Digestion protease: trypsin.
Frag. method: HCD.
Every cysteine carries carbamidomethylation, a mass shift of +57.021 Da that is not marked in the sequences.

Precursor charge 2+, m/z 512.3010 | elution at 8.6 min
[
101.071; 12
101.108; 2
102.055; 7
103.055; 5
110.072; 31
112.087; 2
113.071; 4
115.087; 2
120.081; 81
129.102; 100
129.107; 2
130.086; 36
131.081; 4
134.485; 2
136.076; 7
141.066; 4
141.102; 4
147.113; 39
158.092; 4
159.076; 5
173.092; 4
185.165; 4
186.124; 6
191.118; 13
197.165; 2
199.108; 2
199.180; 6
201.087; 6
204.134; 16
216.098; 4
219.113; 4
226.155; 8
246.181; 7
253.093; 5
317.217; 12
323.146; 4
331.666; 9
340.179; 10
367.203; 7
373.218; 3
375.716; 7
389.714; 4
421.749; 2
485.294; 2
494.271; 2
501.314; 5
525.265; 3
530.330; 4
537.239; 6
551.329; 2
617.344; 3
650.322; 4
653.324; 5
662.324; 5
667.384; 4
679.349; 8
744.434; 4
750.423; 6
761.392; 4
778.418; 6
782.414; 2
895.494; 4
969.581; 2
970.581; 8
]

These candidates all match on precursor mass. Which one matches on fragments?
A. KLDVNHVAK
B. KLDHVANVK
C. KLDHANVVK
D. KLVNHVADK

Pick C, KLDHANVVK. The matched b and y ions number 5 for A, 9 for B, 11 for C and 3 for D.

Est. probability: 99%
Ion assignments: a1 = 101.108; immonium H = 110.072; y1-H2O = 129.102; y1-NH3 = 130.086; y1 = 147.113; y2 = 246.181; int(HAN) = 323.146; b6-NH3^2 = 331.666; b6^2 = 340.179; b7^2 = 389.714; b4 = 494.271; y5 = 530.330; b6-NH3 = 662.324; y6 = 667.384; b6 = 679.349; a7 = 750.423; b7-NH3 = 761.392; b7 = 778.418; y7 = 782.414; y8 = 895.494